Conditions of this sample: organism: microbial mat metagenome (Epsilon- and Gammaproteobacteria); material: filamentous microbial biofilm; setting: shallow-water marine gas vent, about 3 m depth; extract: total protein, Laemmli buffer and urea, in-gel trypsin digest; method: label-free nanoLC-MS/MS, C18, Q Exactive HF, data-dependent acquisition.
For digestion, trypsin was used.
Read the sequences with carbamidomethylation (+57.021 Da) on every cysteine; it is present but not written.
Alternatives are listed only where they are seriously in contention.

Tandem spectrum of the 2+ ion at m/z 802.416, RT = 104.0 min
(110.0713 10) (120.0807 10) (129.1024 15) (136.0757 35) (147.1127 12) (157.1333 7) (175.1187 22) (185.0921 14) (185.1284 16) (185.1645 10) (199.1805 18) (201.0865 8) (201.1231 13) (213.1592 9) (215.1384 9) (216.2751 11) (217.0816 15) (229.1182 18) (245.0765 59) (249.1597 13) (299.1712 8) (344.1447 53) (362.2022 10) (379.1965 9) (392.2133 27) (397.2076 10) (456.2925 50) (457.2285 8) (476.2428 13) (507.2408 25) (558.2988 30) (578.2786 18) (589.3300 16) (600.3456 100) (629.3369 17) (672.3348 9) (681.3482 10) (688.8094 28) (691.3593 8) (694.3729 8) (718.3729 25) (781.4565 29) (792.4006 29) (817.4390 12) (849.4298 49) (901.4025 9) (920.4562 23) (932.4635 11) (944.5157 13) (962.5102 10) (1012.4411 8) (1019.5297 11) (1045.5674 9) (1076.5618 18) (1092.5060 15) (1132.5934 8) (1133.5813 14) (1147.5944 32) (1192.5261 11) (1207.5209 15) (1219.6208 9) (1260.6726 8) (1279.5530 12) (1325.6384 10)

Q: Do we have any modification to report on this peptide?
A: Yes, the following: deamidation on N12.

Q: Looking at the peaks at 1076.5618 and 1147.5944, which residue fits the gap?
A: Gap of 71.0326 observed, consistent with residue mass 71.0371 for alanine (A).

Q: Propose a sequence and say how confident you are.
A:
- DEVIANIGTIAN[Deamidated]SGTK (near certain, 99%)

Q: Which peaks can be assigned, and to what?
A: 129.10 [y1-H2O], 147.11 [y1], 217.08 [a2], 245.08 [b2], 299.17 [internal-IAN], 344.14 [b3], 392.21 [y4], 457.23 [b4], 507.24 [y5], 578.28 [y6], 691.36 [y7], 849.43 [y9], 962.51 [y10], 1076.56 [y11], 1147.59 [y12], 1260.67 [y13]

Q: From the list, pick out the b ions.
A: b2, b3 and b4.

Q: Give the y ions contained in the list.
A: y1, y4, y5, y6, y7, y9, y10, y11, y12 and y13.

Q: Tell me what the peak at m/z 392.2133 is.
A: The peak at m/z 392.2133 is y4: the last 4 residues (SGTK), charge 1+.